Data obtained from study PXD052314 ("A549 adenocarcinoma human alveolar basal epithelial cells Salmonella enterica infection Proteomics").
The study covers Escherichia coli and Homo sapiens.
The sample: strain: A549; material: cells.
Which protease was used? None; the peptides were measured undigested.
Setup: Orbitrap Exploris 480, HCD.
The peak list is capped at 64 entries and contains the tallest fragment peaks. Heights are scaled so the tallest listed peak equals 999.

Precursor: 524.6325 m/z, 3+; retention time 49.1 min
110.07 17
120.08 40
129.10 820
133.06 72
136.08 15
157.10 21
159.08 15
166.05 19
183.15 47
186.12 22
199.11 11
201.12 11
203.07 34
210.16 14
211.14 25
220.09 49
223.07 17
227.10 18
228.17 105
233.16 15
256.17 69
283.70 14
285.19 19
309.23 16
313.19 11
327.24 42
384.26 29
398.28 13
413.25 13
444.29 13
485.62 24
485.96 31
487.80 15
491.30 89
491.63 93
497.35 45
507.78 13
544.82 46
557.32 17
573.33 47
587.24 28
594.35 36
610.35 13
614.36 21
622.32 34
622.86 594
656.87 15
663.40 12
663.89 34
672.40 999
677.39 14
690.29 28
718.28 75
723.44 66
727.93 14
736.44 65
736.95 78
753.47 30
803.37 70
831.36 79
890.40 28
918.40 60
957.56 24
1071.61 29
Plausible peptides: {"VGKVIPELNGKLTGM[Oxidation]": "uncertain, 50%", "VGKVLPELNGKLTGM[Oxidation]": "uncertain, 50%"}
Explained peaks under the best match:
129.10: a2
723.44: b7
497.35: b5
622.32: y6
384.26: b4
157.10: b2
166.05: y1
285.19: b3
223.07: y2
159.08: y2-CH4SO
413.25: internal LNGK
398.28: internal GKVI